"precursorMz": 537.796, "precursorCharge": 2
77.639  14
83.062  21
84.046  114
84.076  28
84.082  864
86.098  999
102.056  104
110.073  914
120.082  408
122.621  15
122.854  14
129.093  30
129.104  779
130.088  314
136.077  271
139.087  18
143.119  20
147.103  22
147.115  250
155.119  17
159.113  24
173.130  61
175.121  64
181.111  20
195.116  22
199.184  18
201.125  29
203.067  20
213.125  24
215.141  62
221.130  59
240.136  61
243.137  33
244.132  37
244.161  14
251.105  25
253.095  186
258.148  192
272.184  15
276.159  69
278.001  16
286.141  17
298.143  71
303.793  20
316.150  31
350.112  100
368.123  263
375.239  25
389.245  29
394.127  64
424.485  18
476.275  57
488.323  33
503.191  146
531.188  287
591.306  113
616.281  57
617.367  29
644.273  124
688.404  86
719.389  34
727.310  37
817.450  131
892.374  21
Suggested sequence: KEINNTIN[Deamidated]K (probable, 95%)
PTMs: deamidation on N8 | Observed mass: 1073.577 Da
Fragment ions: immonium L/I at 86.098, immonium K-NH3 at 84.082, y1-H2O at 129.104, y1-NH3 at 130.088, y1 at 147.115, b2 at 258.148, y7 at 817.450, immonium E-H2O at 84.046, immonium E at 102.056, b2-H2O at 240.136, y4 at 476.275, y2-H2O at 244.132

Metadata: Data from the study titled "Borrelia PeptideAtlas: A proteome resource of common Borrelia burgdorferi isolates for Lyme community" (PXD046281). Source organism: Borreliella burgdorferi. Sample conditions: strain: B31; time: stationary phase; method: Q Exactive.